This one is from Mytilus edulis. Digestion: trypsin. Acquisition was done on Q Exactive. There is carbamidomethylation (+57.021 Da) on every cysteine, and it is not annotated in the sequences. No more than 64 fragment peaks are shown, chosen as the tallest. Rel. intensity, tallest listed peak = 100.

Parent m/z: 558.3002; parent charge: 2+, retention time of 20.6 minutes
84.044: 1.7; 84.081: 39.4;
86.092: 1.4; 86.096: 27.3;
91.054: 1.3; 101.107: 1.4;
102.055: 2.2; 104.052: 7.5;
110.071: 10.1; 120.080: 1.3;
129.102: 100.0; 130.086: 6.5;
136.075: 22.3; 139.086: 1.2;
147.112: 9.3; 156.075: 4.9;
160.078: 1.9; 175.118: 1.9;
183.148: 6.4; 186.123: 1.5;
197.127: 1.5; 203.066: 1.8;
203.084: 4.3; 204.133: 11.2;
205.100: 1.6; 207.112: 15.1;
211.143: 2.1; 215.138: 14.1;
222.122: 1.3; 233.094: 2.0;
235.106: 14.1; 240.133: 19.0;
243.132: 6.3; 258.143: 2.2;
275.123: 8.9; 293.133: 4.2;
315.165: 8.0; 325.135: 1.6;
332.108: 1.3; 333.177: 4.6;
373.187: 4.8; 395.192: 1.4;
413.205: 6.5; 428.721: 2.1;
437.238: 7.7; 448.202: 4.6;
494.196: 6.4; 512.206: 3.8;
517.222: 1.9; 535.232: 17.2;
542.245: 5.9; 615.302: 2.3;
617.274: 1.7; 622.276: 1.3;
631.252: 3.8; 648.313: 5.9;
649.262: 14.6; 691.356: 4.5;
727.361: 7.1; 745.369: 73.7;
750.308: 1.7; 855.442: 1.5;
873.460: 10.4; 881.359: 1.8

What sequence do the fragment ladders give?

A precursor at m/z 558.3002 with charge 2+ means a neutral mass of 1114.586 Da.

The y series goes from the C-terminus, and its starting value is water plus a proton (19.018):
y1 147.112: +128.094 = K
y2 204.133: +57.021 = G
y3 333.177: +129.044 = E
y4 448.202: +115.025 = a mass that would fit D
y5 535.232: +87.030 = S
y6 648.313: +113.081 = L/I
y7 745.369: +97.056 = P
y8 873.460: +128.091 = K
Delta mass, final y ion to intact peptide (MH+): 242.13 = a gap that could be E + L/I, or K + N

Result: (242.13 Da)KPLS(115.025 Da)EGK, incomplete where a mass is shown. Leu and Ile weigh the same, so both are written L.

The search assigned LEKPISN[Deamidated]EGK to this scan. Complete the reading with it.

The gap of 242.13 is LE, calculated 242.127.
The gap of 115.025 is N[Deamidated], calculated 115.027.
The peptide's calculated mass is 1114.587 Da.

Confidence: 0.99
Interpreted peaks: y1-H2O 129.102, y7 745.369, imm(K-NH3) 84.081, imm(L/I) 86.096, y5 535.232, a2 215.138, y2 204.133, y8 873.460, y1 147.112, y3-H2O 315.165, y8(2+) 437.238, y7-H2O 727.361, y1-NH3 130.086, b2 243.132, y6 648.313, PISN[Deamidated]E internal 542.245, y7(2+) 373.187, y3 333.177, y4 448.202, imm(E) 102.055, y8-NH3(2+) 428.721, y5-H2O 517.222, imm(E-H2O) 84.044, y8-H2O 855.442, y2-H2O 186.123, imm(K) 101.107, SN[Deamidated]E internal 332.108